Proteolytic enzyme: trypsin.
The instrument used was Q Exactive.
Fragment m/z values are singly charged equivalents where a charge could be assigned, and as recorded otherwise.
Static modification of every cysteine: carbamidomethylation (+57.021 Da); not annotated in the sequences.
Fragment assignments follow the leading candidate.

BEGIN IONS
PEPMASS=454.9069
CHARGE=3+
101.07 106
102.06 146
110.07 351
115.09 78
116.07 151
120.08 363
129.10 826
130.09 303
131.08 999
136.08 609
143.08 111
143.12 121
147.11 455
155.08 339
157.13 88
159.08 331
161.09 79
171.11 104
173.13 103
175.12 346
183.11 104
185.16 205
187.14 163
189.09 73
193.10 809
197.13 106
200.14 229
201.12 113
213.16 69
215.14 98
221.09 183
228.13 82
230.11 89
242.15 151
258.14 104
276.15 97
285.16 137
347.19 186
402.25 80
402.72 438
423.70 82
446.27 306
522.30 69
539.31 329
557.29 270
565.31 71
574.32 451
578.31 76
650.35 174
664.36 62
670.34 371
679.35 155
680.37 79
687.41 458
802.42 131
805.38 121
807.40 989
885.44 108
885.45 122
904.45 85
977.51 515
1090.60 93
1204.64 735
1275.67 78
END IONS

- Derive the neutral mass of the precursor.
  The neutral mass is 1361.699 Da, from (m/z − 1.00728) × 3.

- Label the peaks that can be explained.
  175.12: y1 +R
402.25: y3 +NI
539.31: y4 +H
670.34: y5 +M
807.40: y6 +H
977.51: y8 +GI
1090.60: y9 +I
574.32: y10^2 +G
1204.64: y11 +G
1275.67: y12 +A
159.08: b2 +SA
347.19: b8^2
131.08: a2
228.13: int GGI
285.16: int GGIG
110.07: H immonium

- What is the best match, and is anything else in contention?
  {"SAGGIGIHMHNIR": "very high, 99%"}

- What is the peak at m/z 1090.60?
  m/z 1090.60: y9, the last 9 residues (IGIHMHNIR), charge 1+.

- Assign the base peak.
  The peak at m/z 131.08 is the ion a2, which here means the first 2 residues (SA), charge 1+, minus CO.